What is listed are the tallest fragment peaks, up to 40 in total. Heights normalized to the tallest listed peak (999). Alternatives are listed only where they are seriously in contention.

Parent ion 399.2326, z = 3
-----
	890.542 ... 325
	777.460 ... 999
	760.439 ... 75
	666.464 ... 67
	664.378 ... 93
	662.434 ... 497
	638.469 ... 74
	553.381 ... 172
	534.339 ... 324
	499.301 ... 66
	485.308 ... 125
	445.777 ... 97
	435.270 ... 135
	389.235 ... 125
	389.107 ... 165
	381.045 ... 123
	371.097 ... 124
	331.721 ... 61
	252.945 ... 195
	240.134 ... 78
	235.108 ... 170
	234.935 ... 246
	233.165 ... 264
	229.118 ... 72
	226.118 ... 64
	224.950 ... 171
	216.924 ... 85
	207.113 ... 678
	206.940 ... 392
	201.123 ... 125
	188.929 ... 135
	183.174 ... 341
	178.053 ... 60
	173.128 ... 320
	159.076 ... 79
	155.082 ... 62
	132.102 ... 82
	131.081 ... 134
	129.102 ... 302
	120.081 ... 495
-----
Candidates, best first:
1) ASFIDKVRFL - almost certain, 99%
Molecular formula: C57H90N14O14
Calculated mass: 1194.6761 Da
Precursor mass error: -0.1 ppm
Backbone bonds with an ion: 7 of 9
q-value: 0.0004
Measured neutral mass: 1194.676 Da
Residues the ladder does not order: A1-S2, R8-F9
Ion assignments: 132.102 = y1, 435.270 = y3, 534.339 = y4, 662.434 = y5, 331.721 = y5^2, 777.460 = y6, 389.235 = y6^2, 890.542 = y7, 445.777 = y7^2, 159.076 = b2, 760.439 = y6-NH3, 131.081 = a2, 201.123 = int. ID-CO, 207.113 = int. SF-CO, 229.118 = int. ID, 235.108 = int. SF, 499.301 = int. DKVR, 120.081 = imm F

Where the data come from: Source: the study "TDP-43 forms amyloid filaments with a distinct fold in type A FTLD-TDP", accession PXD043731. This one is from Homo sapiens. The digest was prepared with chymotrypsin. How were the spectra acquired? On Orbitrap Eclipse, using HCD.